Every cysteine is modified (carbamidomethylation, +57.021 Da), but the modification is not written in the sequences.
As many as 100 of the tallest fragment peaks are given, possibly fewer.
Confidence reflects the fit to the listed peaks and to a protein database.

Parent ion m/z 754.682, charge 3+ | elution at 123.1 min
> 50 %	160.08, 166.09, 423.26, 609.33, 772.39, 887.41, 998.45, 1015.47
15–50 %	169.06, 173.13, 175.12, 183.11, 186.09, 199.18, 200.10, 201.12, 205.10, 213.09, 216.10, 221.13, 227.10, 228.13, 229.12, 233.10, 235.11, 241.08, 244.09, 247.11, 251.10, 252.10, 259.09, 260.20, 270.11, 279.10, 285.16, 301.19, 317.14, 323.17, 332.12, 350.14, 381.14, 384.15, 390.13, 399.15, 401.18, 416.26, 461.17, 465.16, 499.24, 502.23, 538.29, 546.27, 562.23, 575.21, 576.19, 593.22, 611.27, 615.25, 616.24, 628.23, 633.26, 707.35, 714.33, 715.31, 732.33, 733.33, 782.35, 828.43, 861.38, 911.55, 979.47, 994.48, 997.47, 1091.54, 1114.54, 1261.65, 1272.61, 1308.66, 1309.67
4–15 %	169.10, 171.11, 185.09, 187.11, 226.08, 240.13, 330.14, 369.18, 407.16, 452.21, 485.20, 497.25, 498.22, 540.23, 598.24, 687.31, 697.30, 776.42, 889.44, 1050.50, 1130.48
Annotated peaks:
* 205.10 = a2
* 233.10 = b2
* 260.20 = y2
* 285.16 = NAV internal
* 330.14 = SQN internal
* 350.14 = DYA internal
* 401.18 = SQNA internal
* 407.16 = QDY internal
* 423.26 = y3
* 465.16 = DYAD internal
* 499.24 = y8-18^2
* 538.29 = y4
* 562.23 = b5
* 609.33 = y5
* 615.25 = b6-18
* 616.24 = b6-17
* 633.26 = b6
* 714.33 = b7-18
* 715.31 = b7-17
* 732.33 = b7
* 772.39 = y6
* 861.38 = b8
* 887.41 = y7
* 997.47 = y8-18
* 998.45 = y8-17
* 1015.47 = y8
* 1114.54 = y9
* 1130.48 = b11-18
* 1272.61 = y11
Proposed peptide: MTSQNAVEEGTVQDYADYLK [very high, 99%]
PTMs: none
Molecular formula: C96H148N24O37S
Calculated monoisotopic mass: 2261.0158 Da
Matched intensity: 41%
Backbone bonds with an ion: 14 of 19
Protein match: Uncharacterized helicase C28H8.3 (C28H8.3, Q09475)
Protein positions: 488-507
Organism: Caenorhabditis elegans
Residues the ladder does not order: M1-T2, S3-N5, G10-T11, L19-K20

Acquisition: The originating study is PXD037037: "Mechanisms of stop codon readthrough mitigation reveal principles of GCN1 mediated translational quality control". Species listed for the study: Caenorhabditis elegans and Homo sapiens. Digestion protease: trypsin. The instrument in this experiment was Q Exactive HF; ions were fragmented by HCD.